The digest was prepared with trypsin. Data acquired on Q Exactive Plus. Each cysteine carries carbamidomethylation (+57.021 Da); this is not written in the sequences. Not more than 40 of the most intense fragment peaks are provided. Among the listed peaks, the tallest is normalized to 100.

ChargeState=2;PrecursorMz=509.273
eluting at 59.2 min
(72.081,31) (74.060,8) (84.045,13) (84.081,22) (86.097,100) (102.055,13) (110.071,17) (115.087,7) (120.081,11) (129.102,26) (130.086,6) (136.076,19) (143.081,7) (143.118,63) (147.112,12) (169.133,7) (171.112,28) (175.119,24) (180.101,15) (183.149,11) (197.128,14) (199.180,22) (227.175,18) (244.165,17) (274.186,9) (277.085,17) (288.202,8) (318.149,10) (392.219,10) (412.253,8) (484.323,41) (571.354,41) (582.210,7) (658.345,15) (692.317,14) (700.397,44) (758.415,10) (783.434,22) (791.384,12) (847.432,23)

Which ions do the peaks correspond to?
| m/z | ion |
|---|---|
| 72.081 | imm V |
| 84.045 | imm E-H2O |
| 86.097 | imm L/I |
| 102.055 | imm E |
| 143.118 | a2 |
| 171.112 | b2 |
| 175.119 | y1 |
| 274.186 | y2 |
| 277.085 | int M[Oxidation]E |
| 318.149 | b3 |
| 484.323 | y4 |
| 571.354 | y5 |
| 700.397 | y6 |
| 783.434 | y7-CH4SO |
| 847.432 | y7 |

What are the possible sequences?
GIM[Oxidation]ESPIVR
Posterior probability: 0.99

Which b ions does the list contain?
b2 and b3.

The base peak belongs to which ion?
The ion imm L/I accounts for m/z 86.097: the immonium ion of leucine or isoleucine.

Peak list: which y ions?
y1, y2, y4, y5, y6 and y7.